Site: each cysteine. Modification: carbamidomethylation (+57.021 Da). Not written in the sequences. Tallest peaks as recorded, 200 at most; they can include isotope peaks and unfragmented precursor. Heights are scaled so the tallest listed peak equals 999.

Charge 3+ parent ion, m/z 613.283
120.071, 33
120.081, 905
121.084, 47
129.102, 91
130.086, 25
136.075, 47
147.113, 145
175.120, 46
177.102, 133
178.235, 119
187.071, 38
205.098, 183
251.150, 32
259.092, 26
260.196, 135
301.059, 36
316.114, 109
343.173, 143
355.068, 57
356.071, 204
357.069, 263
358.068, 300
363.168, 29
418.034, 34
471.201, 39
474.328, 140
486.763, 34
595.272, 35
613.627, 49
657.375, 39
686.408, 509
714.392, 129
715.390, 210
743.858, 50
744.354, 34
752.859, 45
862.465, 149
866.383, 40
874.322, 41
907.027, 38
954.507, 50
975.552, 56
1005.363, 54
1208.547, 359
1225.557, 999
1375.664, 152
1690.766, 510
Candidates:
- FGEEYEEHMPN[+0.9840]TILK (0.98)
Modified residues: deamidation on N11
Formula: C82H120N18O28S
Matched intensity: 47%
Bonds covered: 9 of 14
Protein's organism: Trichoplusia ni
Order taken from the database: Y5-E7, H8-M9, P10-N11, T12-I13
Peak assignments: 120.081 -> imm(F); 121.084 -> imm(F) isotope; 129.102 -> y1-H2O+; 130.086 -> y1-NH3+; 136.075 -> imm(Y); 147.113 -> y1+; 177.102 -> a2+; 187.071 -> GE internal; 205.098 -> b2+; 259.092 -> EE internal; 260.196 -> y2+; 316.114 -> GEE internal; 474.328 -> y4+; 686.408 -> y6+; 752.859 -> y12++; 954.507 -> y8+; 1375.664 -> y11+; 1690.766 -> y14+

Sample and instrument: Species in the dataset: Spodoptera frugiperda and Trichoplusia ni. Conditions of this sample: strain: High Five; material: cells; extract: tryptic peptides, high pH reversed-phase prefractionated; method: MaxQuant Andromeda peak list, HCD FTMS. enzyme=trypsin. Peaks come from MaxQuant's processed lists, in which most multiply charged fragments are given as 1+.